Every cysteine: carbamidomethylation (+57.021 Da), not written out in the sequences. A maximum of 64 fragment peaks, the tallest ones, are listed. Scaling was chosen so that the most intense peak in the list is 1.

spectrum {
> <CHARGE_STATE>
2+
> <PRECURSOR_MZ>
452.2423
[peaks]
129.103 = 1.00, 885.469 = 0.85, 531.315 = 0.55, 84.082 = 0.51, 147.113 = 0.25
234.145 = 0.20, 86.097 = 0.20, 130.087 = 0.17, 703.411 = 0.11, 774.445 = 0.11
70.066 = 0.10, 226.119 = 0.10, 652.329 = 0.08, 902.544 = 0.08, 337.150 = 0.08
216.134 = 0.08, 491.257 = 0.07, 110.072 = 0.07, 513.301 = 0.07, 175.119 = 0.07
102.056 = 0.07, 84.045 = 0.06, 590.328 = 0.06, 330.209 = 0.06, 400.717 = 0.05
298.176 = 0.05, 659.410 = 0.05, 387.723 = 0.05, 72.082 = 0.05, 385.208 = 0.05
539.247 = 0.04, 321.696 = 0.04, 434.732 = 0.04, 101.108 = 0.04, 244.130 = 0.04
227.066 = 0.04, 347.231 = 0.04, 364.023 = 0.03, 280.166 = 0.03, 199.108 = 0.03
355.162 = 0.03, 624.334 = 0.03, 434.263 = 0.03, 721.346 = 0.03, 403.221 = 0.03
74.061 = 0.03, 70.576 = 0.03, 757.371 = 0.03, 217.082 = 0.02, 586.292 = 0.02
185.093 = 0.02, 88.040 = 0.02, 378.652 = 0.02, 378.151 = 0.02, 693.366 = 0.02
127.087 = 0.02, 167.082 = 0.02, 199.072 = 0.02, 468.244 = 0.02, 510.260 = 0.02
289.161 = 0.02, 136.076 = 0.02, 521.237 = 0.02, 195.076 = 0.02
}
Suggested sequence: EDKPSLSK [high, 99%]
Modifications: none
Chemical formula: C38H66N10O15
Monoisotopic mass: 902.4709 Da
Mass error: -1.0 ppm
Bond coverage: 7 of 7
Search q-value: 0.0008
Precursor neutral mass: 902.470 Da
Order not shown by the fragments: none
Assigned peaks:
y1	147.113
y2	234.145
y3	347.231
y4	434.263
y5	531.315
y6	659.410
y6^2	330.209
y7	774.445
y7^2	387.723
b7	757.371
y1-18	129.103
y1-17	130.087
y2-18	216.134
y5-18	513.301
y6-17^2	321.696
b2-18	227.066
b3-18	355.162
b5-18	539.247
b6-18	652.329
a1	102.056
a2	217.082
PSL-18 internal	280.166
PSL internal	298.176
PSLS internal	385.208
immonium P	70.066
immonium E-18	84.045
immonium K-17	84.082
immonium L/I	86.097
immonium D	88.040
immonium K	101.108

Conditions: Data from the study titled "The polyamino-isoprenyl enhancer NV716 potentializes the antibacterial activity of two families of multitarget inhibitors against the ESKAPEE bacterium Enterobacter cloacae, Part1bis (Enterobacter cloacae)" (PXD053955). Taxonomy: Enterobacter cloacae. Cleaved with trypsin. The peptides were measured on Q Exactive Plus. These are deconvoluted peaks, so an ion of higher charge, the precursor included, can appear at its 1+ m/z.